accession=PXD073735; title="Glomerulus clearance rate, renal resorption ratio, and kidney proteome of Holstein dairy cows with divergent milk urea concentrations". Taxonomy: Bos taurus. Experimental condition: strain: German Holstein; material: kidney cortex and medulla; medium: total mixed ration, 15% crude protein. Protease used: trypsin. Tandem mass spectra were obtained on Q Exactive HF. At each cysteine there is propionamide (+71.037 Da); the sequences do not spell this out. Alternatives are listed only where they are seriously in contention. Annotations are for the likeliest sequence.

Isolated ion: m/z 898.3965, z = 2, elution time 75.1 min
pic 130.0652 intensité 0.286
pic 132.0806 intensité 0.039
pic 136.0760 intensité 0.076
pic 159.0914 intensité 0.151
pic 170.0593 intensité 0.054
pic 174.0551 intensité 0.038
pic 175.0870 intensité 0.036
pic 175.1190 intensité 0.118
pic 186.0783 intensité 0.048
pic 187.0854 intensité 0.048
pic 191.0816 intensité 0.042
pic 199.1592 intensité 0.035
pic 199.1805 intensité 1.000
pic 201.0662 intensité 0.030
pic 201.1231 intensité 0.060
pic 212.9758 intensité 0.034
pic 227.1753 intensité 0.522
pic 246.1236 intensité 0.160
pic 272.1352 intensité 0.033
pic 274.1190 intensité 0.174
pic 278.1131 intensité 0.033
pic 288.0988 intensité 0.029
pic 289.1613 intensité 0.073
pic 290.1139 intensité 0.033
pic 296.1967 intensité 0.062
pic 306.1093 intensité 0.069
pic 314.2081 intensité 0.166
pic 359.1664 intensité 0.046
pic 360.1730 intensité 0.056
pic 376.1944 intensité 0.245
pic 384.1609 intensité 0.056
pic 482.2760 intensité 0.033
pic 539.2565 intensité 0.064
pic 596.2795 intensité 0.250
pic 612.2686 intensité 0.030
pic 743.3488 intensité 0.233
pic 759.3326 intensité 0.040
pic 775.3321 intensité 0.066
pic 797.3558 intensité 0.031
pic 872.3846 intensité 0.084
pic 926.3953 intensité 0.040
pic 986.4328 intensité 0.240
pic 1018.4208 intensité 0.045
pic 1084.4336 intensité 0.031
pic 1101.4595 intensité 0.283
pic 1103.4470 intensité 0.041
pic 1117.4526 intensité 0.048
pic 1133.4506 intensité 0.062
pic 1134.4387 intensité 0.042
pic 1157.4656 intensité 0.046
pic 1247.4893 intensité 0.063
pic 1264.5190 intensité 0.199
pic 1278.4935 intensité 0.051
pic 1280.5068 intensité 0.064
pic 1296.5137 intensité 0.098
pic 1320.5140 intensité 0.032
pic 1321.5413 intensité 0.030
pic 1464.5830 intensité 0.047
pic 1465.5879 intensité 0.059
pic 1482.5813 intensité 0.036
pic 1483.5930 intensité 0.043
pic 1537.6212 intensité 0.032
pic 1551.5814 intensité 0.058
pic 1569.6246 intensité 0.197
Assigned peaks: 175.1190 [y1 +R] | 289.1613 [y2 +N] | 376.1944 [y3 +S] | 539.2565 [y4 +Y] | 596.2795 [y5 +G] | 743.3488 [y6 +F] | 872.3846 [y7 +E] | 986.4328 [y8 +N] | 1101.4595 [y9 +D] | 1264.5190 [y10 +Y] | 1482.5813 [y11 +W[Dioxidation]] | 1569.6246 [y12 +S] | 227.1753 [b2 +LI] | 314.2081 [b3 +S] | 272.1352 [y2-NH3] | 359.1664 [y3-NH3] | 1084.4336 [y9-NH3] | 1247.4893 [y10-NH3] | 1464.5830 [y11-H2O] | 296.1967 [b3-H2O] | 199.1805 [a2] | 201.1231 [int. IS] | 278.1131 [int. SW[Dioxidation]-CO] | 288.0988 [int. SW[Dioxidation]-H2O] | 306.1093 [int. SW[Dioxidation]] | 136.0760 [imm(Y)] | 159.0914 [imm(W)] | 1465.5879 [y11-H2O+i] | 1483.5930 [y11+i]
Best match: LISW[Dioxidation]YDNEFGYSNR (prob. 0.85)
Modified residues: dioxidation on W4; Calculated monoisotopic mass: 1794.7849 Da; Precursor error: -3.6 ppm; Bonds covered: 12 of 13; Neutral mass: 1794.778 Da; Residues whose order the peaks leave open: none